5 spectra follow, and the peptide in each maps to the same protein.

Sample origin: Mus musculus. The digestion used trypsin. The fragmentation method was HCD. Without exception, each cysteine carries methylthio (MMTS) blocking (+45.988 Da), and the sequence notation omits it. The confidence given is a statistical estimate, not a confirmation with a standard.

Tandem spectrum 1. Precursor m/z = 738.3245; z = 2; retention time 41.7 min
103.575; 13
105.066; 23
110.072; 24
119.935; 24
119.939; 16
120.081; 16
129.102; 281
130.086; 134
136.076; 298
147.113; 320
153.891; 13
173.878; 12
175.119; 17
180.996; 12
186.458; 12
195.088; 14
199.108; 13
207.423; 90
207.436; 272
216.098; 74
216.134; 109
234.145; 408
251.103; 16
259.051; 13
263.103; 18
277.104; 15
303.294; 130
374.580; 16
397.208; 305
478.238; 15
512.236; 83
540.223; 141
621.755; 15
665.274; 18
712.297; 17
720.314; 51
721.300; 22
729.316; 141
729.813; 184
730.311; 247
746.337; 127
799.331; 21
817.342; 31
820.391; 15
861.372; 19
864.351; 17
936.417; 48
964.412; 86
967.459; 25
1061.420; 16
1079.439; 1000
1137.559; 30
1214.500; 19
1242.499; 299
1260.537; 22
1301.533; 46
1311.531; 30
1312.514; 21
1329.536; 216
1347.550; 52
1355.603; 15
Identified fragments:
y1 147.11
y2 234.15
y3 397.21
y4 512.24
y6 746.34
b2 216.10
b6 730.31
b7 817.34
b8 964.41
b9 1079.44
b9 2+ 540.22
b10 1242.50
b10 2+ 621.76
b11 1329.54
b11 2+ 665.27
y1-H2O 129.10
y1-NH3 130.09
y2-H2O 216.13
b6-H2O 712.30
b7-H2O 799.33
b9-H2O 1061.42
b11-H2O 1311.53
b11-NH3 1312.51
a8 936.42
a10 1214.50
a11 1301.53
precursor-H2O 2+ 729.32
precursor-NH3 2+ 729.81
internal YS 251.10
internal FD 263.10
immonium F 120.08
immonium Y 136.08
Plausible peptides: {"SQNREDSFDYSK": "very high"}

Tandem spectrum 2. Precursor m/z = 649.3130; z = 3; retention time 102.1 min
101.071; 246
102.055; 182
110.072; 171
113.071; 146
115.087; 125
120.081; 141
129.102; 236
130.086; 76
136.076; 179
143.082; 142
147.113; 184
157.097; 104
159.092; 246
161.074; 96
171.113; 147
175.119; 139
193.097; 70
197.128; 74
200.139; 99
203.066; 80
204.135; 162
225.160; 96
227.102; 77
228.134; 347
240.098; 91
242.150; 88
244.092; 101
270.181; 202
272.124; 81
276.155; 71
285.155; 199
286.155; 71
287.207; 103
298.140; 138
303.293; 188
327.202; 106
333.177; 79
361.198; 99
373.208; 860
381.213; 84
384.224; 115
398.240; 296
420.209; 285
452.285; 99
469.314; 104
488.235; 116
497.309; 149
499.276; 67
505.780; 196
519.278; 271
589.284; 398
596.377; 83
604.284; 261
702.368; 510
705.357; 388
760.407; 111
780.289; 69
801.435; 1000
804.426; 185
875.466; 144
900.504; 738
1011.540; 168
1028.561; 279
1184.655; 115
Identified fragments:
y1 147.11
y2 204.14
y3 333.18
y4 420.21
y5 519.28
y6 705.36
y7 804.43
y8 875.47
b2 203.07
y1-H2O 129.10
y1-NH3 130.09
b3-H2O 298.14
immonium Q 101.07
immonium E 102.06
immonium W 159.09
Plausible peptides: {"DSIQQQQNEAVWVSEGK": "very high"}
Looks chimeric with: LGVQVVITDPEK/2 at m/z 649.37, with b2 171.11, b3 270.18, y2 276.16, y3 373.21, b4 398.24, y4 488.24, b5 497.31, y5 589.28, b6 596.38, y6 702.37, y7 801.44, y8 900.50, y9 1028.56, y11 1184.66

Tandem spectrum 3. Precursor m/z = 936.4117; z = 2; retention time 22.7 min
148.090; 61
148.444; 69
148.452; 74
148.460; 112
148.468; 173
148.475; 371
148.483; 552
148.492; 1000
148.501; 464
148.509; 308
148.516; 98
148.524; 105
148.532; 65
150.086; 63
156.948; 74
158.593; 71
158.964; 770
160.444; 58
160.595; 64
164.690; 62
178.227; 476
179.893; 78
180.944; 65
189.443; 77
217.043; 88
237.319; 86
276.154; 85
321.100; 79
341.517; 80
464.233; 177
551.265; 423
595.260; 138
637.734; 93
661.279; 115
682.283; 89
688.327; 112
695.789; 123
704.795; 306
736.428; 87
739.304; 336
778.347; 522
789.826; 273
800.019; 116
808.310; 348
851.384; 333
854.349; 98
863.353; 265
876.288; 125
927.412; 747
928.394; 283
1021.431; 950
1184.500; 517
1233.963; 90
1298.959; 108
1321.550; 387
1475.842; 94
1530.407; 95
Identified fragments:
y2 276.15
y4 464.23
y5 551.27
y6 688.33
y7 851.38
b6 778.35
b8 1021.43
b9 1184.50
b10 1321.55
b10 2+ 661.28
b11 2+ 704.80
b14 2+ 863.35
b11-H2O 2+ 695.79
b12-H2O 2+ 739.30
b13-H2O 2+ 789.83
b14-H2O 2+ 854.35
precursor-H2O 2+ 927.41
Plausible peptides: {"RQQYSDQDYHSSTEK": "very high"}

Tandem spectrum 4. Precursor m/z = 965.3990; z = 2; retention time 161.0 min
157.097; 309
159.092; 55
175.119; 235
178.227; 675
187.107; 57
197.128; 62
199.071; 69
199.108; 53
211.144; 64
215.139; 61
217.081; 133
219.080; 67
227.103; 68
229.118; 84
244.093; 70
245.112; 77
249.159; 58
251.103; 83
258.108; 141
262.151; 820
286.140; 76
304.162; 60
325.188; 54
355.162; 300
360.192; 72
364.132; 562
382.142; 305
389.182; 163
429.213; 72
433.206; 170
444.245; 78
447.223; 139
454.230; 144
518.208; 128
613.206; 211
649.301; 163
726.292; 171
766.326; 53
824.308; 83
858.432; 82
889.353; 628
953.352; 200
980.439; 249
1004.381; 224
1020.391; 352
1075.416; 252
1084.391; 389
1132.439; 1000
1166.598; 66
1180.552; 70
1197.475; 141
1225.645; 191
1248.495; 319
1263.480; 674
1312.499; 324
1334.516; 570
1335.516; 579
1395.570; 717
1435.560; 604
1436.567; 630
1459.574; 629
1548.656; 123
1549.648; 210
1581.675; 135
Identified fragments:
y1 175.12
y2 262.15
y5 613.21
y6 726.29
y7 889.35
y8 1004.38
y9 1075.42
y10 1132.44
y11 1263.48
y12 1334.52
y13 1435.56
y14 1548.66
b2 219.08
b3 382.14
b3-H2O 364.13
b6-H2O 649.30
internal LT-H2O 197.13
internal LT 215.14
internal GAD 244.09
internal SY 251.10
y12 13C 1335.52
y13 13C 1436.57
y14 13C 1549.65
Plausible peptides: {"MSYLTAMGADYLSCDSR": "very high"}
Looks chimeric with: GVESVFDIMEM(ox)EDEER/2 at m/z 965.90, with b2 157.10, b3 286.14, y2 304.16, y3 433.21, y6 824.31, y7 953.35, y8 1084.39, y9 1197.48, y10 1312.50, y11 1459.57

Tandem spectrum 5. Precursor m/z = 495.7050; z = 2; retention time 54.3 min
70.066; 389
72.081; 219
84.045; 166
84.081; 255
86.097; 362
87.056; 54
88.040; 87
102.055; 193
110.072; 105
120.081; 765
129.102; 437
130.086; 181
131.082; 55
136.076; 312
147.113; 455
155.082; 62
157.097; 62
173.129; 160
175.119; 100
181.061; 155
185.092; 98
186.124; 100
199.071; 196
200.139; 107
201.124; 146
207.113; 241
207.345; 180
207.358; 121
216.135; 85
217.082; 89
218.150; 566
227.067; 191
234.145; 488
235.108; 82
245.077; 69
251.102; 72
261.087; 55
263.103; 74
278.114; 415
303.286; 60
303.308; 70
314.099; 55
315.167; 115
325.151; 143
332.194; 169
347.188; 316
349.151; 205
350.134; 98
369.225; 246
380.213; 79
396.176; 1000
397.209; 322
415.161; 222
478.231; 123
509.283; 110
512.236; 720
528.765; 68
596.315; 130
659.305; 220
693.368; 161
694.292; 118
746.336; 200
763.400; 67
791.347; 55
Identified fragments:
y1 147.11
y2 234.15
y3 397.21
y4 512.24
y5 659.31
y6 746.34
b2 245.08
y1-H2O 129.10
y1-NH3 130.09
y2-H2O 216.14
b2-H2O 227.07
b3-H2O 314.10
a1 102.06
a2 217.08
internal DSF 350.13
immonium E-H2O 84.05
immonium K-NH3 84.08
immonium D 88.04
immonium F 120.08
immonium Y 136.08
Plausible peptides: {"EDSFDYSK": "very high"}

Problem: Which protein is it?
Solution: Tight junction protein 2 (Tjp2, Q9Z0U1).

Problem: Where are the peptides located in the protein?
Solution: RQQYSDQDYHSSTEK (400-414), DSIQQQQNEAVWVSEGK (855-871), MSYLTAMGADYLSCDSR (883-899), SQNREDSFDYSK (982-993), EDSFDYSK (986-993).

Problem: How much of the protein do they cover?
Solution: The peptides cover 61 of the 1167 residues, i.e. 5%.